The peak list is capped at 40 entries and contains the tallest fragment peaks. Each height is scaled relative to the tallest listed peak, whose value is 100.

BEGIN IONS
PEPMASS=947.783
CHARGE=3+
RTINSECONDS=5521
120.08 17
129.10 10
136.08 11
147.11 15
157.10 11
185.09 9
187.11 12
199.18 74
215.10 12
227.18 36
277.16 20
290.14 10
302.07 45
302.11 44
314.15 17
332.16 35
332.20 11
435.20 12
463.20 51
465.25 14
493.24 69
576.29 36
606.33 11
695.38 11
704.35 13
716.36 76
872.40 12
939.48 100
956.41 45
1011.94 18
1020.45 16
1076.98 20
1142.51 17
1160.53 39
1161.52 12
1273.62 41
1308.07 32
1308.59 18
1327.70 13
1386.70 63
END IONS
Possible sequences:
  IIPSFMIQGGDFTHGNGMGGESIYGQK (90%)
Mods: none; Formula: C125H189N33O39S2; Calculated mass: 2840.3262 Da; Explained intensity: 43%; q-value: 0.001; Precursor neutral mass: 2840.327 Da; Residues whose order the peaks leave open: P3-F5, G9-E21, S22-Y24, G25-Q26
Peak identities:
147.11,y1
332.20,y3
695.38,y6
956.41,y19²⁺
1020.45,y20²⁺
1076.98,y21²⁺
1142.51,y22²⁺
1308.07,y25²⁺
227.18,b2
129.10,y1-H2O
1011.94,y20-NH3²⁺
199.18,a2
314.15,int. PSF-H2O
332.16,int. PSF
463.20,int. PSFM
576.29,int. PSFMI
704.35,int. PSFMIQ
120.08,imm(F)
136.08,imm(Y)

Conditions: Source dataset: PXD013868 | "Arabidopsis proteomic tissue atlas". Material from Arabidopsis thaliana was analysed. Sample details: strain: Columbia-0; genotype: wild type. Digest: trypsin. Which instrument and fragmentation? Q Exactive HF and HCD.